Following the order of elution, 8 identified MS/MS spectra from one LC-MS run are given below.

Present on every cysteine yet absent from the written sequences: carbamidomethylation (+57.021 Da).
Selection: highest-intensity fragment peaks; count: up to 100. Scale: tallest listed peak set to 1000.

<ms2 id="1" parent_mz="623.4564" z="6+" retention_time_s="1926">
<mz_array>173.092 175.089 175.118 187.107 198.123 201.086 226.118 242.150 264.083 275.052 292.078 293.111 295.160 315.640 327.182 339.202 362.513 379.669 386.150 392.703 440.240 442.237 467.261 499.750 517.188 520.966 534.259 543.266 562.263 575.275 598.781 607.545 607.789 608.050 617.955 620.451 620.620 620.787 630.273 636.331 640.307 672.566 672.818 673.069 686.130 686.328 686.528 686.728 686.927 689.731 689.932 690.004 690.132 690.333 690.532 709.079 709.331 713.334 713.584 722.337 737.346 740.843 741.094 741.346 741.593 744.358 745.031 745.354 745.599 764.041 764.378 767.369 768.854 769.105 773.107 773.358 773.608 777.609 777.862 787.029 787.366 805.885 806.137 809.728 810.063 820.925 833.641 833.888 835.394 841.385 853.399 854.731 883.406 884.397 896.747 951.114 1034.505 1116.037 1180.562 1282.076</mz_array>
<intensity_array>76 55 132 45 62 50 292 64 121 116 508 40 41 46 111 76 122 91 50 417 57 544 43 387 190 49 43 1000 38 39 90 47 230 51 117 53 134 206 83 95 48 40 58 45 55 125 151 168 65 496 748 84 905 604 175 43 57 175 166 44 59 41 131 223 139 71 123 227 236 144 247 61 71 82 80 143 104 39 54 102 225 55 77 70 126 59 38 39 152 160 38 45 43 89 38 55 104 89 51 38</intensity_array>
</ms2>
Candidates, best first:
1. MCPQLQQYEMHGPEGLRVGFYESDVMGRGHAR (0.99)
Error: -0.4 ppm
Bond coverage: 15 of 31
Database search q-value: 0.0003
Neutral mass: 3734.695 Da
Peak assignments: {"543.266": "y10++", "442.237": "y8++", "292.078": "b2", "392.703": "y7++", "499.750": "y9++", "764.378": "y21+++ isotope", "607.789": "y11++", "787.366": "b20+++ isotope", "620.787": "precursor-NH3^6 isotope", "517.188": "b4", "841.385": "b21+++", "764.041": "y21+++", "620.620": "precursor-NH3^6", "175.118": "y1", "810.063": "y22+++ isotope", "745.031": "y20+++", "362.513": "y10+++", "264.083": "a2", "327.182": "y6++", "787.029": "b20+++", "636.331": "y6-NH3", "598.781": "y11-H2O++", "884.397": "b22+++", "630.273": "b5", "339.202": "internal-PQL", "809.728": "y22+++", "767.369": "y7-NH3", "440.240": "y4", "620.451": "precursor-H2O^6", "386.150": "internal-CPQ", "467.261": "internal-PQLQ", "534.259": "y10-H2O++", "295.160": "y8+++"}

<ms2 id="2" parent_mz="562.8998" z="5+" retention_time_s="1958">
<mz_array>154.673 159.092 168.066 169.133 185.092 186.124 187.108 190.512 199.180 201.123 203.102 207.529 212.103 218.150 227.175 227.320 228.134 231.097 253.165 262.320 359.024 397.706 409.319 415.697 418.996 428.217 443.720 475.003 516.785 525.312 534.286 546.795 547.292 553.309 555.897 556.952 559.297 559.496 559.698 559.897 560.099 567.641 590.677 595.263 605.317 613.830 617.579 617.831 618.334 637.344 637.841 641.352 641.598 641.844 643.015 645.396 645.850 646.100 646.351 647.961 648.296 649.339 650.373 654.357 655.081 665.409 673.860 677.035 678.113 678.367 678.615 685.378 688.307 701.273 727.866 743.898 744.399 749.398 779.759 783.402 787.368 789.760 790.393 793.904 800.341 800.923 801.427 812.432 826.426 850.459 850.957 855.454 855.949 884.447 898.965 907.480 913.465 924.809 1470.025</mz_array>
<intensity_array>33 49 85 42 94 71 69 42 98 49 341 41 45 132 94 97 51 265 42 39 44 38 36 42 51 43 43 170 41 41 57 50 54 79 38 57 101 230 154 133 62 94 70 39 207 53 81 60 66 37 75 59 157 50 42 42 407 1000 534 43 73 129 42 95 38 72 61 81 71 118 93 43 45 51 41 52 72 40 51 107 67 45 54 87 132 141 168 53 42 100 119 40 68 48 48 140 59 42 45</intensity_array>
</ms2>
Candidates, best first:
1. TELRPGETLNVNFLLRMDRAHEAK (0.90)
Error: -1.1 ppm
Bond coverage: 11 of 23
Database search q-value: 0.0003
Neutral mass: 2809.463 Da
Peak assignments: {"203.102": "a2", "231.097": "b2", "559.496": "precursor-NH3^5", "605.317": "y15+++", "801.427": "y13++ isotope", "559.698": "precursor-NH3^5 isotope", "800.923": "y13++", "907.480": "y15++", "559.897": "precursor-NH3^5 2nd isotope", "218.150": "y2", "850.957": "y14++ isotope", "783.402": "b7", "559.297": "precursor-H2O^5", "850.459": "y14++", "654.357": "b6", "744.399": "y12++ isotope", "560.099": "precursor-NH3^5 3rd isotope", "534.286": "y13+++", "547.292": "b10-H2O++", "613.830": "y10++", "743.898": "y12++", "201.123": "y2-NH3", "884.447": "b8", "898.965": "y15-NH3++", "826.426": "y7", "643.015": "y16+++", "727.866": "b13-NH3++"}

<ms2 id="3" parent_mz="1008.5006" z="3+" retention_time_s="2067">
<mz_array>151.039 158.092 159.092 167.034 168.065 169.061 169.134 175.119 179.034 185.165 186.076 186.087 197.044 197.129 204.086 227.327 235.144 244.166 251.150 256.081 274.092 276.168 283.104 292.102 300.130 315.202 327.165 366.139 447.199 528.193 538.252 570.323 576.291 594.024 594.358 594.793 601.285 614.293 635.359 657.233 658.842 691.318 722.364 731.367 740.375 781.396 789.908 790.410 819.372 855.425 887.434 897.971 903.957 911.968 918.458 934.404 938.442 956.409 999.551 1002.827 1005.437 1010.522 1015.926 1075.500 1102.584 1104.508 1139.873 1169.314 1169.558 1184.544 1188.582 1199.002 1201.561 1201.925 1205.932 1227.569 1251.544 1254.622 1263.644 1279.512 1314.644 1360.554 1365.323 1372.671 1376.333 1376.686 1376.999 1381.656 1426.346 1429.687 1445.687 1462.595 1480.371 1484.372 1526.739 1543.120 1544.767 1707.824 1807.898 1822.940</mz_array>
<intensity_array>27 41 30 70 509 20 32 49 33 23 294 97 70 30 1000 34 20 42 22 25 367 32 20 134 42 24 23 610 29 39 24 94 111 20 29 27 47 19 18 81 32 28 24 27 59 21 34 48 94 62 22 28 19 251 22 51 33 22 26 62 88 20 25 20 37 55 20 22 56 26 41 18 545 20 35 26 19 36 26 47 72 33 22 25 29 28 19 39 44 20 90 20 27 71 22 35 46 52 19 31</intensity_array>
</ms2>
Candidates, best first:
1. NANFKFTDHLKYVMLPVADQDQCIR (0.99)
Error: +0.2 ppm
Bond coverage: 19 of 24
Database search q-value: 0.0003
Neutral mass: 3022.480 Da
Peak assignments: {"1201.561": "y10", "911.968": "b15++", "576.291": "y4", "186.087": "b2", "819.372": "y6", "1445.687": "y12", "1005.437": "y8", "1314.644": "y11", "1002.827": "precursor-NH3+++", "855.425": "b14++", "740.375": "b12++", "1104.508": "y9", "1707.824": "y14", "934.404": "y7", "175.119": "y1", "790.410": "b13++ isotope", "601.285": "y10++", "1544.767": "y13", "300.130": "b3", "1188.582": "b10", "158.092": "a2", "789.908": "b13++", "938.442": "b8", "658.842": "b11++", "1822.940": "b15", "447.199": "b4", "691.318": "y5", "594.793": "b10++", "731.367": "b12-H2O++", "1184.544": "y10-NH3", "538.252": "b9++", "722.364": "b6", "1526.739": "y13-H2O", "918.458": "y15++", "781.396": "b13-NH3++", "169.061": "b2-NH3", "283.104": "b3-NH3", "1075.500": "b9"}

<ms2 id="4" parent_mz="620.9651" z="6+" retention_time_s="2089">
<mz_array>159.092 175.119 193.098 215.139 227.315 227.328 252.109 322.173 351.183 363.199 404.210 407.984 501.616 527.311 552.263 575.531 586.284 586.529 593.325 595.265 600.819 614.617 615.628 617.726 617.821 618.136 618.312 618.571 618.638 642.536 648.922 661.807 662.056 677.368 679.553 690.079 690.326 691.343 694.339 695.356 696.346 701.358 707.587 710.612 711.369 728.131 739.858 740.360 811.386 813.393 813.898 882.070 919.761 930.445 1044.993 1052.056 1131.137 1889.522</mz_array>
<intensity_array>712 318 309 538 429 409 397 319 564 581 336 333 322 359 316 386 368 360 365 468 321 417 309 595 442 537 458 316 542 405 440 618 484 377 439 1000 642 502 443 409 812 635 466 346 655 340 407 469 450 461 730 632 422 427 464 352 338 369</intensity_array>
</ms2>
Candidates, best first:
1. CSPHLVLSALTSDNHGATYAFSGTHYWRLDTSR (0.90)
Error: -1.9 ppm
Bond coverage: 11 of 32
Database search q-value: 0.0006
Neutral mass: 3719.747 Da
Peak assignments: {"696.346": "y11++", "813.898": "y13++ isotope", "159.092": "imm W", "363.199": "y3", "618.136": "precursor-NH3^6", "691.343": "b13++", "740.360": "y12++ isotope", "595.265": "b5", "1044.993": "y18++", "813.393": "y13++", "694.339": "b6", "930.445": "y15++", "739.858": "y12++", "404.210": "b7++", "175.119": "y1"}

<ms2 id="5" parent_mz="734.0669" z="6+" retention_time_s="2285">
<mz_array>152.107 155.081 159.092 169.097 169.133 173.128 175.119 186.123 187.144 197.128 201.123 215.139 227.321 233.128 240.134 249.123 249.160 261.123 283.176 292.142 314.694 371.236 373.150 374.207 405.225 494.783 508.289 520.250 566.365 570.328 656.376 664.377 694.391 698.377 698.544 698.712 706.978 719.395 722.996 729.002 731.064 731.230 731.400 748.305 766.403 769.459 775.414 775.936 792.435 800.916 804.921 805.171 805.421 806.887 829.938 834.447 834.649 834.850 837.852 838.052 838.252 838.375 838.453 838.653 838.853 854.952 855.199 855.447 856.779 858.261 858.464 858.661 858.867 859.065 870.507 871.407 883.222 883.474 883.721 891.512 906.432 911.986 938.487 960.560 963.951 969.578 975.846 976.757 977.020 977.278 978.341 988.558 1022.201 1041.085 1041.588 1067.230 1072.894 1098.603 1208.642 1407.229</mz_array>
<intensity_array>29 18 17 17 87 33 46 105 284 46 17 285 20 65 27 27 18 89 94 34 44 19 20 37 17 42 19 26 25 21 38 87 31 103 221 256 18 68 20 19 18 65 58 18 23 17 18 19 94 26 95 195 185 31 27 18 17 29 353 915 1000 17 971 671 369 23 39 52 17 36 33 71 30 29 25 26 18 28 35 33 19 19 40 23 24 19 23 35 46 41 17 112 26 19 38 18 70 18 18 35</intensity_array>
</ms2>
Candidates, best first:
1. ITPGKPYILTVPGHLDEMQLDIQARYIYGKPVQGVAYVR (0.90)
Error: +0.3 ppm
Bond coverage: 13 of 38
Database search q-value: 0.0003
Neutral mass: 4398.358 Da
Peak assignments: {"215.139": "b2", "187.144": "a2", "698.712": "y37^6 2nd isotope", "698.544": "y37^6 isotope", "988.558": "y9", "698.377": "y37^6", "792.435": "y7", "664.377": "y6", "1072.894": "y28+++", "731.230": "precursor-NH3^6", "731.400": "precursor-NH3^6 isotope", "197.128": "b2-H2O", "175.119": "y1", "494.783": "y9++", "1041.588": "y18++ isotope", "891.512": "y8", "694.391": "y18+++", "870.507": "b8", "975.846": "y25+++", "1041.085": "y18++", "508.289": "y4", "1098.603": "y19++", "731.064": "precursor-H2O^6", "775.414": "y7-NH3", "249.160": "b5++"}

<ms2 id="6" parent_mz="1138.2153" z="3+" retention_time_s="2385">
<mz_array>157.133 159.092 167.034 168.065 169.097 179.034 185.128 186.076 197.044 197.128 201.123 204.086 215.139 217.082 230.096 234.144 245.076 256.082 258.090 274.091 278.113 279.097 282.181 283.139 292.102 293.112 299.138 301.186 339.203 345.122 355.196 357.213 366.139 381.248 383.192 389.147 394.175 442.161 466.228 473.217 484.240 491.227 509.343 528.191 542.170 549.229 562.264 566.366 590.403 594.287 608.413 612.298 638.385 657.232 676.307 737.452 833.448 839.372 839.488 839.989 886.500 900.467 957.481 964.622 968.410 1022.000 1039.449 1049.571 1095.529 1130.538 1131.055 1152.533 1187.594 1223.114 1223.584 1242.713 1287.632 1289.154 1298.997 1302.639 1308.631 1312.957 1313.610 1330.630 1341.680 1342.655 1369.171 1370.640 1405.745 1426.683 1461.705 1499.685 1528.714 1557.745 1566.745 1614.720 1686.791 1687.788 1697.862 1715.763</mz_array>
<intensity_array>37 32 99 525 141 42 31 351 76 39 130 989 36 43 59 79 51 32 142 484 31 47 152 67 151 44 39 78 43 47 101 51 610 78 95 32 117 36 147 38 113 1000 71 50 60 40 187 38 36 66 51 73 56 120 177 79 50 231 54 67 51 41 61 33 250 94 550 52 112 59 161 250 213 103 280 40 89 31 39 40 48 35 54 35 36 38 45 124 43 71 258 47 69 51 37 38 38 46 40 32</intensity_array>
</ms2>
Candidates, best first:
1. DLKPAIVKVYDYYETDEFAIAEYNAPCSK (0.99)
Error: +0.6 ppm
Bond coverage: 19 of 28
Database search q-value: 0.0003
Neutral mass: 3411.624 Da
Peak assignments: {"491.227": "y4", "1039.449": "y9", "1223.584": "y11", "1461.705": "b25++", "968.410": "y8", "1152.533": "y10", "839.372": "y7", "1187.594": "b20++", "562.264": "y5", "676.307": "y6", "1131.055": "b19++", "282.181": "internal-PAI", "258.090": "internal-PC", "169.097": "internal-PA", "201.123": "a2", "1370.640": "y12", "394.175": "y3", "1095.529": "b18++", "1223.114": "b21++", "1022.000": "b17++", "1287.632": "b22++", "234.144": "y2", "737.452": "b7", "381.248": "internal-PAIV", "509.343": "internal-PAIVK", "1528.714": "y26++", "283.139": "internal-NAP", "957.481": "b16++", "230.096": "internal-PC-CO", "638.385": "b6", "357.213": "b3", "608.413": "internal-PAIVKV", "245.076": "internal-DE", "345.122": "internal-PCS", "279.097": "internal-YD", "1499.685": "y13", "1369.171": "b23++", "293.112": "internal-YE", "339.203": "b3-H2O", "217.082": "internal-TD", "1242.713": "b11", "1697.862": "b14", "1614.720": "y14", "473.217": "y4-H2O", "157.133": "internal-AI-CO", "442.161": "internal-YDY", "964.622": "b9", "1715.763": "y15", "185.128": "internal-AI", "278.113": "internal-YN"}

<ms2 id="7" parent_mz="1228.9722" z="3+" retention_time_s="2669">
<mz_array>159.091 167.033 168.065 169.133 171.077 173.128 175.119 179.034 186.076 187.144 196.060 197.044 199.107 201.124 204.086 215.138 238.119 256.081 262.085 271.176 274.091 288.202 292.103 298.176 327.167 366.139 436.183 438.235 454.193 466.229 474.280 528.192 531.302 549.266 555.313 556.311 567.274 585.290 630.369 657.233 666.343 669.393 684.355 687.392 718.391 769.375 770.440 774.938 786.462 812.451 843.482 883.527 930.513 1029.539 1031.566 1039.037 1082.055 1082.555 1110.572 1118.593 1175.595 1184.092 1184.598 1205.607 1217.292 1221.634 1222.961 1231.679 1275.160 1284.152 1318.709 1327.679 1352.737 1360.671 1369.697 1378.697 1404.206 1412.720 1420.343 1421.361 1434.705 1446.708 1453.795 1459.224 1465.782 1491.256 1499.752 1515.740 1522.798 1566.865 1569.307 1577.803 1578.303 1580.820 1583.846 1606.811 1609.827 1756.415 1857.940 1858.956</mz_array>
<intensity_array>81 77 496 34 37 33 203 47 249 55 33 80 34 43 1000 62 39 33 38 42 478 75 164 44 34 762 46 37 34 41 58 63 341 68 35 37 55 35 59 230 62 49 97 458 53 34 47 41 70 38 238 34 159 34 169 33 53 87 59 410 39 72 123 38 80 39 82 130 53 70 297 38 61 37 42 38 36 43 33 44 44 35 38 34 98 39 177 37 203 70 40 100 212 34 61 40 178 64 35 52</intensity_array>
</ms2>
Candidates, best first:
1. ESGPTLVKPTQTLTLTCTFSGFSLSTSGVGVGWIR (0.99)
Error: +2.1 ppm
Bond coverage: 23 of 34
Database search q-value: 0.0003
Neutral mass: 3683.895 Da
Peak assignments: {"687.392": "y6", "1118.593": "y11", "531.302": "y4", "1318.709": "y13", "843.482": "y8", "1578.303": "b31++ isotope", "175.119": "y1", "1522.798": "y15", "1609.827": "y16", "1499.752": "b29++", "1031.566": "y10", "930.513": "y9", "1231.679": "y12", "1184.598": "b22++ isotope", "1577.803": "b31++", "1465.782": "y14", "684.355": "b7", "1082.555": "b20++ isotope", "1222.961": "precursor-H2O+++", "159.091": "imm W", "288.202": "y2", "1184.092": "b22++", "786.462": "y7", "1284.152": "b24++", "1566.865": "b15", "666.343": "b7-H2O", "215.138": "internal-TL", "1352.737": "b13", "1110.572": "b21++", "630.369": "y5", "474.280": "y3", "567.274": "b6-H2O", "187.144": "internal-TL-CO", "718.391": "b14-H2O++", "1275.160": "b24-H2O++", "1082.055": "b20++", "1858.956": "y18 isotope", "201.124": "internal-SL", "1412.720": "b27-H2O++", "271.176": "y2-NH3", "1369.697": "b26-NH3++", "774.938": "b15-H2O++", "1175.595": "b22-NH3++", "1491.256": "b29-NH3++", "1221.634": "b12-H2O", "1327.679": "b25++", "812.451": "b8", "262.085": "internal-TC", "1453.795": "b14", "585.290": "b6", "1857.940": "y18", "454.193": "b5-H2O", "1029.539": "b19-H2O++", "327.167": "internal-PTQ", "199.107": "internal-PT", "173.128": "internal-SL-CO"}

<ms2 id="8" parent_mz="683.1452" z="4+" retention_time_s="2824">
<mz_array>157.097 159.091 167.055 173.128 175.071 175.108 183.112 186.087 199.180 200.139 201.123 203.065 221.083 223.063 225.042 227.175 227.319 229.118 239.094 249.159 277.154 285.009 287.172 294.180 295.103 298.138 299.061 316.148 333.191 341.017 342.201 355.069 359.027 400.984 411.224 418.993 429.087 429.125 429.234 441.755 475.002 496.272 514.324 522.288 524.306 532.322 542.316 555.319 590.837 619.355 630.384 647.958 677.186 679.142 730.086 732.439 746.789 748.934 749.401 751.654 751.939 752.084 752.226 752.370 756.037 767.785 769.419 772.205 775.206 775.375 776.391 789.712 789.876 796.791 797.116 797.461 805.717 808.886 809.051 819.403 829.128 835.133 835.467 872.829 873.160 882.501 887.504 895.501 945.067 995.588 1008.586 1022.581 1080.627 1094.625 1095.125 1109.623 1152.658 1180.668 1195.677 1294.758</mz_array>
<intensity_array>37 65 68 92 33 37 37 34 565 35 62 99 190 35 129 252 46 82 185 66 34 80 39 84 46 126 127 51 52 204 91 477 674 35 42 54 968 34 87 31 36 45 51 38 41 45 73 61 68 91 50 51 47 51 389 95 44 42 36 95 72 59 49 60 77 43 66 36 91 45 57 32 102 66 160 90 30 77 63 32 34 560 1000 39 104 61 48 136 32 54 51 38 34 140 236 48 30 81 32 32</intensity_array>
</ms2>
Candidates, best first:
1. LLDSLPSDTRLVLLNAIYLSAKWK (0.99)
Error: -0.4 ppm
Bond coverage: 12 of 23
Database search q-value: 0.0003
Neutral mass: 2728.552 Da
Peak assignments: {"835.467": "y22+++ isotope", "199.180": "a2", "835.133": "y22+++", "730.086": "y19+++", "227.175": "b2", "1095.125": "y19++ isotope", "1094.625": "y19++", "895.501": "y7", "298.138": "internal-LDS-H2O", "873.160": "y23+++ isotope", "732.439": "y6", "619.355": "y5", "342.201": "b3", "429.234": "b4", "542.316": "b5", "796.791": "y21+++", "159.091": "imm W", "333.191": "y2", "1008.586": "y8", "316.148": "internal-LDS", "514.324": "a5", "630.384": "y16+++", "532.322": "y4", "767.785": "y20+++", "411.224": "b4-H2O", "524.306": "b5-H2O", "287.172": "internal-SAK", "872.829": "y23+++", "945.067": "y16++"}

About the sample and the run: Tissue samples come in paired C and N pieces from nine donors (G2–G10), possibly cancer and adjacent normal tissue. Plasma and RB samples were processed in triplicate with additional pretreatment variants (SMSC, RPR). The sample: material: plasma. The proteins underwent trypsin digestion. How were the ions fragmented? By HCD.